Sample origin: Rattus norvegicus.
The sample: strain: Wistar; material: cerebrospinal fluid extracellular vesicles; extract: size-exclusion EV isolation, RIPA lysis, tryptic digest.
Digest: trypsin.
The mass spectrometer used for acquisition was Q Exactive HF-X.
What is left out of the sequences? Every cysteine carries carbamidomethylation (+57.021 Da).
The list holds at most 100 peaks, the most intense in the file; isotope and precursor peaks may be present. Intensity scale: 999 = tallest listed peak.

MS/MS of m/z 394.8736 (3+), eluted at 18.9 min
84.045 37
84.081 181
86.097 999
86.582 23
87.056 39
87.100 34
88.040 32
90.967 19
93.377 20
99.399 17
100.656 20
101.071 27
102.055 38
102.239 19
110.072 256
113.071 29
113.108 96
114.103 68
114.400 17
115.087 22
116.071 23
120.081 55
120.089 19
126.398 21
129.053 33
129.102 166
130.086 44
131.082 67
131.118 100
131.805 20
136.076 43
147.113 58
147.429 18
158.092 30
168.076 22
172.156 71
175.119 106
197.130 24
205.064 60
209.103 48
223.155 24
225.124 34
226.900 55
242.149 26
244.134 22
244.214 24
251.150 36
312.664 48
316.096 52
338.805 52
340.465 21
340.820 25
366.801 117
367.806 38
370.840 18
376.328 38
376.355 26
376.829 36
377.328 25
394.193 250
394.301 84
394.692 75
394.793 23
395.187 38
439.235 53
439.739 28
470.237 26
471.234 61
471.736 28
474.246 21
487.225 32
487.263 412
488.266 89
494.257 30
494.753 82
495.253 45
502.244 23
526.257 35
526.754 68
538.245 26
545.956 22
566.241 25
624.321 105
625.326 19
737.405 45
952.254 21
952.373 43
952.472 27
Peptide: IQGM[+15.9949]LHPNTR
Confidence: 0.99
Mods: oxidation on M4
Precursor mass error: +1.2 ppm
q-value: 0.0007
From protein: Laminin subunit beta-2 (Lamb2, P15800)
Location: 667-676
Species: Rattus norvegicus
Precursor neutral mass: 1181.599 Da
Annotation:
175.12  y1 +R
487.26  y4 +PNT
244.13  y4^2
624.32  y5 +H
312.66  y5^2
737.41  y6 +L
471.23  y8^2 +GM[+15.9949]
242.15  b2 +IQ
158.09  y1-NH3
470.24  y4-NH3
439.24  y8-CH4SO^2
526.26  y9-H2O^2
526.75  y9-NH3^2
225.12  b2-NH3
205.06  internal GM[+15.9949]
223.16  internal LH-CO
251.15  internal LH
84.05  immonium Q-NH3
86.10  immonium L/I
87.06  immonium N
101.07  immonium Q
110.07  immonium H
87.10  immonium L/I isotope
439.74  y8-CH4SO^2 isotope
471.74  y8^2 isotope
488.27  y4 isotope
625.33  y5 isotope